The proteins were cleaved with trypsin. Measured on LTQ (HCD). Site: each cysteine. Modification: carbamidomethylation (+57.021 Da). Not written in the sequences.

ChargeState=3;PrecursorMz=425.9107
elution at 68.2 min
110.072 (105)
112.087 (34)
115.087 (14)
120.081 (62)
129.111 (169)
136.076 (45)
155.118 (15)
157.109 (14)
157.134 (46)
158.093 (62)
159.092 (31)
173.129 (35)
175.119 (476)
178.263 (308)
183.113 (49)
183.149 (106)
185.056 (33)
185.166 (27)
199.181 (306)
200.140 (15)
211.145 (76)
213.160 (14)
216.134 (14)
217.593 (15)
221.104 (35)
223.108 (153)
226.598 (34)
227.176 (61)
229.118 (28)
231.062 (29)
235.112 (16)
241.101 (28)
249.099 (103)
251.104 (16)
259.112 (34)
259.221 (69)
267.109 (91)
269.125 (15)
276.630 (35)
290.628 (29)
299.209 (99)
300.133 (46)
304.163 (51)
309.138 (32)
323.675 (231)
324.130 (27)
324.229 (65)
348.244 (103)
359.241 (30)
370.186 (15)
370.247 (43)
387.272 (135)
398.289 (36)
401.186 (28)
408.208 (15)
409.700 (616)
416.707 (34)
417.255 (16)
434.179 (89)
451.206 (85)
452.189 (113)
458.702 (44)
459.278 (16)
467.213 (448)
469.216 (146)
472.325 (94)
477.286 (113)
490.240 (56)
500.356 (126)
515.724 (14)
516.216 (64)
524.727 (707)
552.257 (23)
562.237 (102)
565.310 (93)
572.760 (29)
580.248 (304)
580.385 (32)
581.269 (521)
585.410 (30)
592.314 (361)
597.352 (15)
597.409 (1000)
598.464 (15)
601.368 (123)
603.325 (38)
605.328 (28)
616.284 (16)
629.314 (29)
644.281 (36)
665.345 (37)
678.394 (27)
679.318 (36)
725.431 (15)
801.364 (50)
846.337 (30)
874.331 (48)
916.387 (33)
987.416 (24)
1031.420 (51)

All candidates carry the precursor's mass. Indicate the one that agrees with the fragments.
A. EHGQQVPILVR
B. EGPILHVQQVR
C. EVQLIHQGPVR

It is A, EHGQQVPILVR.

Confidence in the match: 99%
Fragment assignments: 597.409 y(5), 175.119 y(1), 580.248 b(5), 387.272 y(3), 500.356 y(4), 452.189 b(4), 110.072 imm(H), 249.099 b(2)-H2O, 562.237 b(5)-H2O, 299.209 y(5)²⁺, 267.109 b(2), 434.179 b(4)-H2O, 451.206 internal-HGQQ, 324.229 internal-PIL, 158.093 y(1)-NH3, 370.247 y(3)-NH3, 679.318 b(6), 112.087 imm(R-NH3), 226.598 b(4)²⁺, 580.385 y(5)-NH3, 290.628 b(5)²⁺, 324.130 b(3), 552.257 a(5), 217.593 b(4)-H2O²⁺, 157.109 y(1)-H2O